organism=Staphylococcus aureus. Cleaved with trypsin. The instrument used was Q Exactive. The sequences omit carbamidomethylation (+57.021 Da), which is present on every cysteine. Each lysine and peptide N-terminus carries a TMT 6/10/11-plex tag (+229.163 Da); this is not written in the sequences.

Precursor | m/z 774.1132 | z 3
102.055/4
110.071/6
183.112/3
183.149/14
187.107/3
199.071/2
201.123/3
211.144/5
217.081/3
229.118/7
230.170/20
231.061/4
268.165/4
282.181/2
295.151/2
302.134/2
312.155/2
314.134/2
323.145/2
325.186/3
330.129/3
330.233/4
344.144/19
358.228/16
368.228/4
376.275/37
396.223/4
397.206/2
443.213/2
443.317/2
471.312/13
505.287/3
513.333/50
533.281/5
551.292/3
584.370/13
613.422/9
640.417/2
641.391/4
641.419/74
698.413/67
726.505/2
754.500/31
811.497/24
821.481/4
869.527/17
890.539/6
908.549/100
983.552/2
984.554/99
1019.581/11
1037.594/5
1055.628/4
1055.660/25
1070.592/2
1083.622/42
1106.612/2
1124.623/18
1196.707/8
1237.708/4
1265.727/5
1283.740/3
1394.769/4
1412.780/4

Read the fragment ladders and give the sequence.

The 3+ precursor ion, m/z 774.1132, has neutral mass 2319.318 Da.

y series, read from the C-terminus, beginning at water plus a proton (19.018):
y1 376.275: +357.257 = K(+229.16)
y2 513.333: +137.058 = H
y3 584.370: +71.037 = A
y4 641.391: +57.021 = G
y5 698.413: +57.022 = G
y6 811.497: +113.084 = L/I
y7 908.549: +97.052 = P
y8 1037.594: +129.045 = E
y9 1124.623: +87.029 = S
y10 1237.708: +113.085 = L/I
Subtracting the last y ion from MH+: 1082.62 = a gap, left open

b series, reading in from the N-terminus, initial value a proton (1.007):
b1 358.228: +357.221 = Q with the terminal +229.16
b2 471.312: +113.084 = L/I
b4 641.419: +170.107 = a gap that may be A + V, or G + L/I (this step gives no order)
b5 754.500: +113.081 = L/I
b6 869.527: +115.027 = D
b7 984.554: +115.027 = D
b8 1083.622: +99.068 = V
b9 1196.707: +113.085 = L/I
b10 1283.740: +87.033 = S
b11 1412.780: +129.040 = E

So far the sequence reads QL[170.107 Da]LDDVLSEPLGGAHK, with masses in place of the unread parts. I and L are not distinguished.

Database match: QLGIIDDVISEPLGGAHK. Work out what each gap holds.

- GI: calculated 170.106, observed 170.107
Its calculated mass is 2319.320 Da, and the precursor gives 2319.318.

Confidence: 99%
Fragment annotation: y1 = 376.28; y2 = 513.33; y3 = 584.37; y4 = 641.39; y5 = 698.41; y6 = 811.50; y7 = 908.55; y8 = 1037.59; y9 = 1124.62; y10 = 1237.71; b1 = 358.23; b2 = 471.31; b4 = 641.42; b5 = 754.50; b6 = 869.53; b7 = 984.55; b8 = 1083.62; b9 = 1196.71; b10 = 1283.74; b11 = 1412.78; y8-H2O = 1019.58; y9-H2O = 1106.61; b10-H2O = 1265.73; b11-H2O = 1394.77; a1 = 330.23; a2 = 443.32; a4 = 613.42; a5 = 726.51; a8 = 1055.63; int IS-H2O = 183.11; int PL-CO = 183.15; int SE-H2O = 199.07; int IS = 201.12; int PL = 211.14; int SE = 217.08; int ID = 229.12; int DD = 231.06; int PLG = 268.17; int SEP = 314.13; int GGAH = 323.15; int PLGG = 325.19; int DDV = 330.13; int IDD = 344.14; int PLGGA = 396.22; int EPLG = 397.21; int IDDV = 443.21; int PLGGAH = 533.28; immonium E = 102.06; immonium H = 110.07; intact tag = 230.17